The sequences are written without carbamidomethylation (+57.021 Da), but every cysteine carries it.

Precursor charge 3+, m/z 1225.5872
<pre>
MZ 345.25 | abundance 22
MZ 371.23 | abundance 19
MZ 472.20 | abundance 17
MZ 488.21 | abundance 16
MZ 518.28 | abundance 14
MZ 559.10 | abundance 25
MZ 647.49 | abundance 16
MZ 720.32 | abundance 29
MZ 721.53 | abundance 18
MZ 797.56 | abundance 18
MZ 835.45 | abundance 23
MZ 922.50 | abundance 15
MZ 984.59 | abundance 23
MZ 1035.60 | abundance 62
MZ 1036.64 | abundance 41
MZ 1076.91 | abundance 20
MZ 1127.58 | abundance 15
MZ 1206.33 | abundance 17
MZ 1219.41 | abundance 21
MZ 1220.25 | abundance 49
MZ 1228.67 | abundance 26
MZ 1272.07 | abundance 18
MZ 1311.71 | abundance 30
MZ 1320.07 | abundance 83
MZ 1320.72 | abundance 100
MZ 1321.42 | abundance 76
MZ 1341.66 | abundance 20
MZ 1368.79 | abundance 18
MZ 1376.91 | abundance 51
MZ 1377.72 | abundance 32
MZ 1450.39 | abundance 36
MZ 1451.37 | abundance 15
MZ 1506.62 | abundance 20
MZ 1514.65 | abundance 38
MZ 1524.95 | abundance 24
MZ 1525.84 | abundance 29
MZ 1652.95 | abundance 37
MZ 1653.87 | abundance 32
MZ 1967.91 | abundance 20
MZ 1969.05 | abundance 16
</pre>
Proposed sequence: KIEFEQFLPMMQAISNNKDQ[Ammonia-loss]ATYEDFVEGLR
Certainty: 35%
Next best: KIEFEQFLPMMQAISN[Ammonia-loss]NKDQATYEDFVEGLR [15%]; KIEFEQFLPMMQAISNN[Ammonia-loss]KDQATYEDFVEGLR [15%]
The doubt is over which residue is modified.
Annotation for the first candidate: {"345.25": "y3 +GLR", "720.32": "y6 +FVE", "835.45": "y7 +D", "1127.58": "y9 +YE", "1228.67": "y10 +T", "1525.84": "y13 +DQ[Ammonia-loss]A", "1076.91": "y19 2+", "1272.07": "y22 2+ +MMQ", "1320.72": "y23 2+ +P", "1376.91": "y24 2+ +L", "1450.39": "y25 2+ +F", "1514.65": "y26 2+ +Q", "1652.95": "y28 2+ +FE", "371.23": "b3 +KIE", "647.49": "b5 +FE", "922.50": "b7 +QF", "1035.60": "b8 +L", "797.56": "b13 2+", "1311.71": "y23-H2O 2+", "518.28": "b4 or b8 2+", "1036.64": "b8 isotope"}

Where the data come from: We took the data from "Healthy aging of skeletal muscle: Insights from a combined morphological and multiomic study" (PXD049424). The sample analysed here came from Homo sapiens. Experimental condition: material: skeletal muscle biopsy; clinical group: healthy (no neuromuscular disorder); extract: whole tissue protein lysate, tryptic digest. The digesting enzyme was trypsin. Acquired on Orbitrap Fusion Lumos with HCD. Fragment m/z values are accurate only to about 0.5.